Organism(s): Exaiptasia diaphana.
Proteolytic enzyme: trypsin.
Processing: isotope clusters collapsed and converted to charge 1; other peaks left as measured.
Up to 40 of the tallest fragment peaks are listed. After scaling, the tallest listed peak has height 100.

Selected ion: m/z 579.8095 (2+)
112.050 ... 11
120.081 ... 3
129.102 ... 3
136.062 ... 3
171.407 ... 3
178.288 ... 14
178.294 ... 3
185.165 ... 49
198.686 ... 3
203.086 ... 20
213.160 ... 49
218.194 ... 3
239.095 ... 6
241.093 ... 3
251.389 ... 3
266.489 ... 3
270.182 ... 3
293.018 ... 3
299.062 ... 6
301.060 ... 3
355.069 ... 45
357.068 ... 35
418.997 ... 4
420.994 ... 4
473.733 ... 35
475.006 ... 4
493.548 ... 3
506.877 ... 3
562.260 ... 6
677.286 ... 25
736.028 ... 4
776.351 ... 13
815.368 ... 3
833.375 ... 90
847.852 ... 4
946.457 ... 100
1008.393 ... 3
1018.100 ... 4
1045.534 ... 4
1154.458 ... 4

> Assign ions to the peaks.
562.260 = y5, 677.286 = y6, 776.351 = y7, 833.375 = y8, 946.457 = y9, 473.733 = y9++, 1045.534 = y10, 213.160 = b2, 815.368 = y8-H2O, 185.165 = a2, 270.182 = internal-VIG

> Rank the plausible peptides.
IVIGVDNESGR (0.99)

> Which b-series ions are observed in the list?
b2.

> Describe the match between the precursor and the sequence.
The computed m/z is 579.8093; the error is therefore +0.3 ppm.

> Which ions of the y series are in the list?
y5, y6, y7, y8, y9 and y10.